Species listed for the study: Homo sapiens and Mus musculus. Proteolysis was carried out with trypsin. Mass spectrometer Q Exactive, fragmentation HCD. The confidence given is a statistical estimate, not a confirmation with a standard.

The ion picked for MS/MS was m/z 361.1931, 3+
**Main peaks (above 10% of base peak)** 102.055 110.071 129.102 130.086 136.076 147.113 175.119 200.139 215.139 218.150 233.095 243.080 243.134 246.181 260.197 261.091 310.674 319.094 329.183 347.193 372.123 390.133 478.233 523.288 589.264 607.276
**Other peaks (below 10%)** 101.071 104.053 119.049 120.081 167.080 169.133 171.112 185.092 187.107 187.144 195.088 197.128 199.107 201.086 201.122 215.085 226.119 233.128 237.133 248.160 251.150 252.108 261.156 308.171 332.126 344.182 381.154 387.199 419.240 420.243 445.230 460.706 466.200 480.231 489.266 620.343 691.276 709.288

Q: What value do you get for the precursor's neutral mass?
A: Neutral mass: 1080.557 Da; formula: (m/z − 1.00728) × 3.

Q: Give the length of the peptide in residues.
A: Number of residues: 9.

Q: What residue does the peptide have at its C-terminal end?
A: Lysine, i.e. K.

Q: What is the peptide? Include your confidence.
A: LENHVNDIK
How sure: strong
Other contenders: none

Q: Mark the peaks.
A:
147.11	y1 +K
260.20	y2 +I
489.27	y4 +ND
243.13	b2 +LE
129.10	y1-H2O
130.09	y1-NH3
215.14	a2
329.18	a3
381.15	internal ENH
102.06	imm. E
110.07	imm. H

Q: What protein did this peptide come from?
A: Nesprin-2 (SYNE2, Q8WXH0, Homo sapiens), residues 1180 to 1188.

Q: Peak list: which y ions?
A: y1, y2 and y4.

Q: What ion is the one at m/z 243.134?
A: The ion b2 gives the peak at m/z 243.134; it corresponds to the first 2 residues (LE), charge 1+.